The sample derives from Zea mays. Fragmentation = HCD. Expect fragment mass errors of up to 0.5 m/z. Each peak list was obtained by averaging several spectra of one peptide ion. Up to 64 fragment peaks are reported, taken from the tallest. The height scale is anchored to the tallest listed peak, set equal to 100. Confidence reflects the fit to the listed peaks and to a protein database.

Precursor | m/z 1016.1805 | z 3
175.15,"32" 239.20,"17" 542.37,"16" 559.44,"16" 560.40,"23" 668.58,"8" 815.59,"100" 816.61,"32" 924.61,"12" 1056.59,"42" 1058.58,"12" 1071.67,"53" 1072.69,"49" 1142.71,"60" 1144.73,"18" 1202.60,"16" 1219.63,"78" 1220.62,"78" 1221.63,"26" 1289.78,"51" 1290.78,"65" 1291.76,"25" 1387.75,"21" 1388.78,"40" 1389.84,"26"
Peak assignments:
ion	m/z
y1 +R	175.15
y5	559.44
y10	1071.67
y11 +A	1142.71
y12 +F	1289.78
y13 +V	1388.78
b2 +HT	239.20
b5 +FSS	560.40
b10	1056.59
b11 +Y	1219.63
b13 +PA	1387.75
y9-H2O	924.61
b11-NH3	1202.60
b5-H2O or y5-NH3	542.37
y13 13C	1389.84
Sequence: HTFSSPGDLNYPAISAVFAEQPSAALTVR, probability 0.90
PTMs: none
Molecular formula: C137H208N36O43
Explained intensity: 55%